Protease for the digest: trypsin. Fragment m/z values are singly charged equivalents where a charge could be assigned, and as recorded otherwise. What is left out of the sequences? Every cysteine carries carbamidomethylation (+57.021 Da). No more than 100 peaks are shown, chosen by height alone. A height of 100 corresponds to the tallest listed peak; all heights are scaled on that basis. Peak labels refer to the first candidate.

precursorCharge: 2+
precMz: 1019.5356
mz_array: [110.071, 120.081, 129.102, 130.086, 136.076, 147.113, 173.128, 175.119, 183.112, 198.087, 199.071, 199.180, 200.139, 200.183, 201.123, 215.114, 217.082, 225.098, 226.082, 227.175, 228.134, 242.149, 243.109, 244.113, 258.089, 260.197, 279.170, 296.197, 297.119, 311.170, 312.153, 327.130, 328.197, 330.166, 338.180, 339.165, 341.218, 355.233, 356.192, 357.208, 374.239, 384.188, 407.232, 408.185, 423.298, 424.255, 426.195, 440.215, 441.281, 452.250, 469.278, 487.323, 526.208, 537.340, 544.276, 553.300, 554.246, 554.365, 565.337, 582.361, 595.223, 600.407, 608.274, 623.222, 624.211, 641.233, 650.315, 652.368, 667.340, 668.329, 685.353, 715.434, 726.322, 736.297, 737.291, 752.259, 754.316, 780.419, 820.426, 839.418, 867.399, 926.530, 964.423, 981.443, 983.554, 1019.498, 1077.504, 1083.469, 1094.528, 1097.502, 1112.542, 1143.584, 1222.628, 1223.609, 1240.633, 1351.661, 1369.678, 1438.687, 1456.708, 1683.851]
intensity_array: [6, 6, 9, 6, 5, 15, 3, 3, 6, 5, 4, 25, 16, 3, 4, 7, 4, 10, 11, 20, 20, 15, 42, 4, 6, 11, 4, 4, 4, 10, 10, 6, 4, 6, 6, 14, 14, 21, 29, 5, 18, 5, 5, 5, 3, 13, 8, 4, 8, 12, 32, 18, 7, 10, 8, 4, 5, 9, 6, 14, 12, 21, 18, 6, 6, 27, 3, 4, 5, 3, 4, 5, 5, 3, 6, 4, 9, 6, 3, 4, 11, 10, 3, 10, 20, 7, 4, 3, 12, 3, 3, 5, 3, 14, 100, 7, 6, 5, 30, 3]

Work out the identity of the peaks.
m/z 129.102: y1-H2O
m/z 130.086: y1-NH3
m/z 147.113: y1
m/z 173.128: internal-IS-CO
m/z 183.112: internal-IS-H2O
m/z 199.071: internal-SE-H2O
m/z 199.180: a2
m/z 200.139: internal-NI-CO
m/z 200.183: a2 iso1
m/z 201.123: internal-IS
m/z 215.114: internal-QN-CO
m/z 217.082: internal-SE
m/z 227.175: b2
m/z 228.134: internal-NI
m/z 242.149: internal-LQ
m/z 243.109: internal-QN
m/z 244.113: internal-QN iso1
m/z 258.089: internal-PC
m/z 260.197: y2
m/z 312.153: internal-ISE-H2O
m/z 327.130: internal-PND
m/z 330.166: internal-ISE
m/z 341.218: internal-ILN
m/z 355.233: b3
m/z 356.192: internal-LQN
m/z 374.239: y3
m/z 440.215: internal-PNDI
m/z 441.281: a4
m/z 452.250: b4-NH3
m/z 469.278: b4
m/z 487.323: y4
m/z 526.208: internal-PCGPN
m/z 553.300: internal-PNDIL
m/z 554.365: a5
m/z 565.337: b5-NH3
m/z 582.361: b5
m/z 600.407: y5
m/z 641.233: internal-PCGPND
m/z 652.368: b6-NH3
m/z 667.340: internal-PNDILN
m/z 715.434: y6
m/z 780.419: b7-H2O
m/z 926.530: y8
m/z 983.554: y9
m/z 1094.528: b10-H2O
m/z 1112.542: b10
m/z 1143.584: y10
m/z 1222.628: y11-H2O
m/z 1223.609: y11-NH3
m/z 1240.633: y11
m/z 1351.661: y12-H2O
m/z 1369.678: y12
m/z 1456.708: y13

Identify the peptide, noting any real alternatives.
LLQNISEPCGPNDILNLK, probability 99%

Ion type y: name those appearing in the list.
y1, y2, y3, y4, y5, y6, y8, y9, y10, y11, y12 and y13.

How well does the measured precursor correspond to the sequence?
The error is +0.1 ppm, given a calculated m/z of 1019.5355.

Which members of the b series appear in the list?
b2, b3, b4, b5 and b10.

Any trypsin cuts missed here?
No site was missed.